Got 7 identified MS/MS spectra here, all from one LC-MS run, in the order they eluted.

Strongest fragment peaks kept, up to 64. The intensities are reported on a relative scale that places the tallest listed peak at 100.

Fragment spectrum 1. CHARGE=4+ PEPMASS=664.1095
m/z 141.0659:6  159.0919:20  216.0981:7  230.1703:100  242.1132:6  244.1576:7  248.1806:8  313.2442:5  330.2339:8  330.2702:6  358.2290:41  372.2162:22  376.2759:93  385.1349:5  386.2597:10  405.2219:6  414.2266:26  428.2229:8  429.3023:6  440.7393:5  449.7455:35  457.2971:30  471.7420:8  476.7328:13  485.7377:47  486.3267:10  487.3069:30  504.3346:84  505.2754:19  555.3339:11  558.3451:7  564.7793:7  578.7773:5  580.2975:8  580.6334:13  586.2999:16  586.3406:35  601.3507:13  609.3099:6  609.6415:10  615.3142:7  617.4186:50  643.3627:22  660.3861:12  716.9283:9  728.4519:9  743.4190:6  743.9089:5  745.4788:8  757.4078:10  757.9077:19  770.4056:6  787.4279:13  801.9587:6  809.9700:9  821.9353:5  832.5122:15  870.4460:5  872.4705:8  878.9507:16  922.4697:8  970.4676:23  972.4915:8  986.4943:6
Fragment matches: 376.2759 y1, 504.3346 y2, 617.4186 y3, 745.4788 y4, 832.5122 y5, 716.9283 y8^2, 809.9700 y9^2, 358.2290 b1, 457.2971 b2, 586.3406 b3, 643.3627 b4, 486.3267 y2-18, 487.3069 y2-17, 244.1576 y2-17^2, 728.4519 y4-17, 970.4676 b7-64, 330.2339 a1, 429.3023 a2, 558.3451 a3, 216.0981 internal SQ, 601.3507 internal K[TMT6plex]QD, 787.4279 internal DWK[TMT6plex]Q, 159.0919 W immonium, 230.1703 intact tag
Putative peptide: [TMT6plex]-QVEGM[Oxidation]EDWK[TMT6plex]QDSQLQK[TMT6plex] picked at isotope +1 (90%)
Formula: C106[13C]12H189N26[15N]3O37S
Measured neutral mass: 2652.409 Da (M+1 peak)

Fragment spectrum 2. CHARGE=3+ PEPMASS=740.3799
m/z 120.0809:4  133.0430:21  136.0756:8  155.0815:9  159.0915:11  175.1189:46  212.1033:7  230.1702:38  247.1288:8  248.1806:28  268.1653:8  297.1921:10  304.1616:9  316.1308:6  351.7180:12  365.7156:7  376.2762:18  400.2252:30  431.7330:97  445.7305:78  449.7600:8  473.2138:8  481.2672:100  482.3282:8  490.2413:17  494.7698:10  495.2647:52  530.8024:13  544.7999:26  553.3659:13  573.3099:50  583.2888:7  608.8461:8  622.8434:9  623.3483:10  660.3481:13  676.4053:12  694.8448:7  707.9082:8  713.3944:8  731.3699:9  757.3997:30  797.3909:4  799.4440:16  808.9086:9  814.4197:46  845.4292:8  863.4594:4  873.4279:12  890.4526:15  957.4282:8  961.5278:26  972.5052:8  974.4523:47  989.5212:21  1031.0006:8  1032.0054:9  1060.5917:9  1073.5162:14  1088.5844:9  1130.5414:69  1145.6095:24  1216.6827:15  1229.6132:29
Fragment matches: 175.1189 y1, 304.1616 y2, 490.2413 y3, 660.3481 y5, 757.3997 y6, 814.4197 y7, 974.4523 y8, 1073.5162 y9, 1130.5414 y10, 1229.6132 y11, 365.7156 b4^2, 890.4526 b5, 445.7305 b5^2, 989.5212 b6, 495.2647 b6^2, 1088.5844 b7, 544.7999 b7^2, 1145.6095 b8, 573.3099 b8^2, 622.8434 b9^2, 731.3699 b11^2, 473.2138 y3-17, 797.3909 y7-17, 957.4282 y8-17, 482.3282 b2-17, 553.3659 b3-17, 713.3944 b4-17, 873.4279 b5-17, 961.5278 a6, 1060.5917 a7, 155.0815 internal GP, 212.1033 internal GPG, 268.1653 internal PGL, 316.1308 internal WE, 583.2888 internal PGLWE, 133.0430 C(cam) immonium, 159.0915 W immonium, 230.1702 intact tag, 623.3483 b9^2 13C
Putative peptide: [TMT6plex]-RLAC[Carbamidomethyl]C[Carbamidomethyl]VVGVC[Carbamidomethyl]GPGLWER picked at isotope +1 (99%)
Formula: C92[13C]4H157N28[15N]O25S3
Measured neutral mass: 2218.118 Da (M+1 peak)

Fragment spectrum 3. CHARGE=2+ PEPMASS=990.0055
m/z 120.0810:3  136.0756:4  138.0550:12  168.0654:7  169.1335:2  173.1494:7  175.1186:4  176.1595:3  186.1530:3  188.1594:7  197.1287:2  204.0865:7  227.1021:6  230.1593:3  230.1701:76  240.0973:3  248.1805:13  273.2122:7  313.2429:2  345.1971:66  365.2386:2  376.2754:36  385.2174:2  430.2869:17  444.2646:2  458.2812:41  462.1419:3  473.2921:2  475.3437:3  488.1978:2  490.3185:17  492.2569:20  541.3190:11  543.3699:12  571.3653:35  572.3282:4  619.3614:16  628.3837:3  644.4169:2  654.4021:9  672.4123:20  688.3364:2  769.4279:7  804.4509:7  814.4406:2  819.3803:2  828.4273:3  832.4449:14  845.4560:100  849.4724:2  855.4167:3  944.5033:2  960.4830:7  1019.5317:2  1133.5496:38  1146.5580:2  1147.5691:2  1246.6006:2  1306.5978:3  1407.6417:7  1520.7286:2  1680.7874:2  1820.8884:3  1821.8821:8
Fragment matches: 376.2754 y1, 490.3185 y2, 619.3614 y3, 845.4560 y5, 960.4830 y6, 1146.5580 y7, 1306.5978 y8, 1407.6417 y9, 1520.7286 y10, 345.1971 b1, 458.2812 b2, 571.3653 b3, 672.4123 b4, 832.4449 b5, 1133.5496 b7, 473.2921 y2-17, 828.4273 y5-17, 654.4021 b4-18, 814.4406 b5-18, 430.2869 a2, 543.3699 a3, 644.4169 a4, 804.4509 a5, 227.1021 internal PE, 462.1419 internal C[Carbamidomethyl]WD, 230.1701 intact tag, 1147.5691 y7 13C
Putative peptide: [TMT6plex]-DLLTC[Carbamidomethyl]WDPEENK[TMT6plex] picked at isotope +1 (99%)
Formula: C81[13C]8H138N18[15N]2O28S
Measured neutral mass: 1977.996 Da (M+1 peak)

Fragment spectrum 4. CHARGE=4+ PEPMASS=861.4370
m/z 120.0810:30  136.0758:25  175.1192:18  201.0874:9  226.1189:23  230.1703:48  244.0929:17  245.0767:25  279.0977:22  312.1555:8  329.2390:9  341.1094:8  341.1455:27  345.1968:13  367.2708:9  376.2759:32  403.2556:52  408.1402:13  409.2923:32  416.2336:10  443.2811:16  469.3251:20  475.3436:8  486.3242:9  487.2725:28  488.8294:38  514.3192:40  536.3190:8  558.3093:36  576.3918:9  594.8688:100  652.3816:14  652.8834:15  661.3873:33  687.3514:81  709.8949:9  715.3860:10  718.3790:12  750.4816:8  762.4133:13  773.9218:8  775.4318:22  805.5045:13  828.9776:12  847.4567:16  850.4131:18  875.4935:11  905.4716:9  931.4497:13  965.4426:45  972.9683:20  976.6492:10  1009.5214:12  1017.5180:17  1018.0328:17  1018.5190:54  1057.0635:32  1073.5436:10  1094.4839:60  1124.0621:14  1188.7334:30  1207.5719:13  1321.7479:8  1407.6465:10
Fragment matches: 376.2759 y1, 750.4816 y4, 976.6492 y6, 488.8294 y6^2, 1188.7334 y8, 594.8688 y8^2, 652.3816 y9^2, 709.8949 y10^2, 773.9218 y11^2, 847.4567 y12^2, 1017.5180 y15^2, 345.1968 b1, 416.2336 b2, 487.2725 b3, 558.3093 b4, 687.3514 b5, 850.4131 b6, 965.4426 b7, 1094.4839 b8, 1207.5719 b9, 1407.6465 b11, 1073.5436 y16-17^2, 201.0874 internal AE, 226.1189 internal PQ, 244.0929 internal QD, 245.0767 internal DE, 279.0977 internal YD, 341.1455 internal PQD, 408.1402 internal EYD, 120.0810 F immonium, 136.0758 Y immonium, 230.1703 intact tag, 652.8834 y9^2 13C
Putative peptide: [TMT6plex]-DAAAEYDELAEPQDFQDDPDIIAFRK[TMT6plex] picked at isotope +2 (90%)
Formula: C147[13C]8H232N34[15N]2O52
Measured neutral mass: 3441.719 Da (M+2 peak)

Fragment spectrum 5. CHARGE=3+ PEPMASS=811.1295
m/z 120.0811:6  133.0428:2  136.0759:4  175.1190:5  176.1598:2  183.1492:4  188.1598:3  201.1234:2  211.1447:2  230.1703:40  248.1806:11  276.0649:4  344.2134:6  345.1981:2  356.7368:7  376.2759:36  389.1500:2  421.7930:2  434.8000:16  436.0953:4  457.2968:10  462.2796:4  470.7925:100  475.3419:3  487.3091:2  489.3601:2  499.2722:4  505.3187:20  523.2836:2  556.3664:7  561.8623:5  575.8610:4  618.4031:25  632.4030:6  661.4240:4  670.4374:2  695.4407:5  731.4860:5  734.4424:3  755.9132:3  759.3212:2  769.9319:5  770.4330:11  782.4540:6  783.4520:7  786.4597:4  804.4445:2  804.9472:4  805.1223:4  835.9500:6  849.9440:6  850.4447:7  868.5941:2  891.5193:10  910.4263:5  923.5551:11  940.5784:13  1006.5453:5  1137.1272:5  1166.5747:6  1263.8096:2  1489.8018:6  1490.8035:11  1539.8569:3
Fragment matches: 376.2759 y1, 505.3187 y2, 618.4031 y3, 731.4860 y4, 891.5193 y5, 1006.5453 y6, 1166.5747 y7, 1489.8018 y10, 344.2134 b1, 457.2968 b2, 556.3664 b3, 356.7368 b4^2, 940.5784 b6, 470.7925 b6^2, 575.8610 b8^2, 1263.8096 b9, 632.4030 b9^2, 769.9319 b11^2, 849.9440 b12^2, 487.3091 y2-18, 850.4447 y12-18^2, 695.4407 b4-17, 923.5551 b6-17, 462.2796 b6-17^2, 183.1492 internal PI-28, 211.1447 internal PI, 276.0649 internal C[Carbamidomethyl]D, 389.1500 internal LC[Carbamidomethyl]D, 436.0953 internal C[Carbamidomethyl]DC[Carbamidomethyl], 759.3212 internal PILC[Carbamidomethyl]DC[Carbamidomethyl], 133.0428 C(cam) immonium, 230.1703 intact tag, 770.4330 b11^2 13C, 1490.8035 y10 13C
Putative peptide: [TMT6plex]-NLVRLDPILC[Carbamidomethyl]DC[Carbamidomethyl]ILEK[TMT6plex] picked at isotope +2 (99%)
Formula: C101[13C]8H187N25[15N]2O30S2
Measured neutral mass: 2430.367 Da (M+2 peak)

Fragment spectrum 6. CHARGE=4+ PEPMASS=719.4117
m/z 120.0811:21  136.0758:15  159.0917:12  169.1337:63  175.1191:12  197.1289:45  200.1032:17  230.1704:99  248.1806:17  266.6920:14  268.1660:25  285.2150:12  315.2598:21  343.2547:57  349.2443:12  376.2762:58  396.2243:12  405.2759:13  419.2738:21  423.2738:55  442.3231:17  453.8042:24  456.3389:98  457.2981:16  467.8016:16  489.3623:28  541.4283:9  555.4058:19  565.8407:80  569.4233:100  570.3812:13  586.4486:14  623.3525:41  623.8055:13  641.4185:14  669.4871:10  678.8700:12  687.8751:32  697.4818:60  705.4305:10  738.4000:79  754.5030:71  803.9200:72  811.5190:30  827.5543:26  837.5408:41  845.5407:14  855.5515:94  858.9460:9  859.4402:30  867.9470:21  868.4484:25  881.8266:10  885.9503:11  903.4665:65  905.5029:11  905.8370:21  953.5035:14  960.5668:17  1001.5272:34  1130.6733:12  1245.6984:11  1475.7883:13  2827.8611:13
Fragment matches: 376.2762 y1, 489.3623 y2, 845.5407 y5, 423.2738 y5^2, 960.5668 y6, 1130.6733 y8, 565.8407 y8^2, 1245.6984 y9, 623.3525 y9^2, 687.8751 y10^2, 1475.7883 y11, 738.4000 y11^2, 803.9200 y12^2, 867.9470 y13^2, 903.4665 y14^2, 343.2547 b1, 456.3389 b2, 569.4233 b3, 697.4818 b4, 754.5030 b5, 855.5515 b6, 678.8700 y10-18^2, 858.9460 y13-18^2, 859.4402 y13-17^2, 837.5408 b6-18, 315.2598 a1, 541.4283 a3, 669.4871 a4, 827.5543 a6, 200.1032 internal AQ, 230.1704 intact tag, 868.4484 y13^2 13C
Putative peptide: [TMT6plex]-ILLQGTP[Oxidation]VAQMTEDAVDAERLK[TMT6plex] picked at isotope +2 (90%)
Formula: C119[13C]8H216N30[15N]2O40S
Measured neutral mass: 2873.618 Da (M+2 peak)

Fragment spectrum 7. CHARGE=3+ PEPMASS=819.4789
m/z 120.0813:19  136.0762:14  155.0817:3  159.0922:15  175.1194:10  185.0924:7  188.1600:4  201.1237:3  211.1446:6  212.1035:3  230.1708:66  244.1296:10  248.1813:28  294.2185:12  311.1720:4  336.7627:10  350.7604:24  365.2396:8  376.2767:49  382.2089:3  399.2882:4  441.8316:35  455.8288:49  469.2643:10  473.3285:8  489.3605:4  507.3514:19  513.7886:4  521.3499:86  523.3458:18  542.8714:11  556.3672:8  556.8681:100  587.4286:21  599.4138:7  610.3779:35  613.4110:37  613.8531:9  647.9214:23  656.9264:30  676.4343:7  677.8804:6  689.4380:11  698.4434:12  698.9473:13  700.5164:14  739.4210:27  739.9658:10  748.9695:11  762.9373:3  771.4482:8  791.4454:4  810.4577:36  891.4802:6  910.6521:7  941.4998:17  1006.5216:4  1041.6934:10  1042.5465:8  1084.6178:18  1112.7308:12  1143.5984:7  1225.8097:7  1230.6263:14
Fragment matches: 376.2767 y1, 523.3458 y2, 610.3779 y3, 739.4210 y4, 810.4577 y5, 941.4998 y6, 1042.5465 y7, 1143.5984 y8, 1230.6263 y9, 587.4286 b1, 294.2185 b1^2, 700.5164 b2, 350.7604 b2^2, 399.2882 b3^2, 910.6521 b4, 455.8288 b4^2, 1041.6934 b5, 521.3499 b5^2, 1112.7308 b6, 556.8681 b6^2, 1225.8097 b7, 613.4110 b7^2, 656.9264 b8^2, 647.9214 b8-18^2, 698.4434 b9-18^2, 748.9695 b10-18^2, 201.1237 internal LS, 211.1446 internal LP, 120.0813 F immonium, 230.1708 intact tag, 698.9473 b9-18^2 13C
Putative peptide: [TMT6plex]-K[TMT6plex]LPLMALSTTMAESFK[TMT6plex] picked at isotope +1 (99%)
Formula: C103[13C]12H194N21[15N]3O29S2
Measured neutral mass: 2455.415 Da (M+1 peak)

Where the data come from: Species: Homo sapiens. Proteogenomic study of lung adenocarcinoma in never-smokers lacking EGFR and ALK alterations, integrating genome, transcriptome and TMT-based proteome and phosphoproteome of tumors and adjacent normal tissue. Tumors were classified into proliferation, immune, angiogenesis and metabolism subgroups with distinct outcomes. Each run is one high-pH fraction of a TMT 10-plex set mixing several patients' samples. Digestion of the proteins employed trypsin. Fragmentation: HCD; instrument: Q Exactive.